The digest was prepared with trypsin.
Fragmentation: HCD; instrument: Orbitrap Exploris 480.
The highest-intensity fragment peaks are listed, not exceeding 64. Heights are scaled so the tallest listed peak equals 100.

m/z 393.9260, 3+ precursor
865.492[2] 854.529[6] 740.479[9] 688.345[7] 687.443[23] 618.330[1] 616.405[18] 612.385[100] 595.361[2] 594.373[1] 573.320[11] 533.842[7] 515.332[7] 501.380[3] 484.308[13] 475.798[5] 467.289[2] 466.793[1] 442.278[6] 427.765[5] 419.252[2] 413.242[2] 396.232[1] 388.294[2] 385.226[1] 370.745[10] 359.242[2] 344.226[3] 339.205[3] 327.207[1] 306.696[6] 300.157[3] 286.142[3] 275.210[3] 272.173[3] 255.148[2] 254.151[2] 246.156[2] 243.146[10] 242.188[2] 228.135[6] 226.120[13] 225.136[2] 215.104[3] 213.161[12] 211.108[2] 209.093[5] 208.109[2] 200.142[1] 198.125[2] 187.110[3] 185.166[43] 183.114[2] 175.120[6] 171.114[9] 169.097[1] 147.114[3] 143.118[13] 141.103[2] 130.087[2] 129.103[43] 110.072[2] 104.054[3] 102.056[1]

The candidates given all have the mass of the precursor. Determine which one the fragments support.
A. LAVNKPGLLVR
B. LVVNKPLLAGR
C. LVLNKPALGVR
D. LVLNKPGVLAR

D.

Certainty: firm, 99%
Ion assignments: 175.120 -> y_1, 185.166 -> a_2, 200.142 -> internal LN-CO, 213.161 -> b_2, 228.135 -> internal LN, 243.146 -> internal NK, 246.156 -> y_2, 254.151 -> internal PGV, 306.696 -> y_6^2, 327.207 -> internal VLN, 359.242 -> y_3, 370.745 -> y_7^2, 419.252 -> y_8-NH3^2, 427.765 -> y_8^2, 475.798 -> y_9-NH3^2, 484.308 -> y_9^2, 515.332 -> y_5, 533.842 -> y_10^2, 595.361 -> y_6-NH3, 612.385 -> y_6, 740.479 -> y_7, 854.529 -> y_8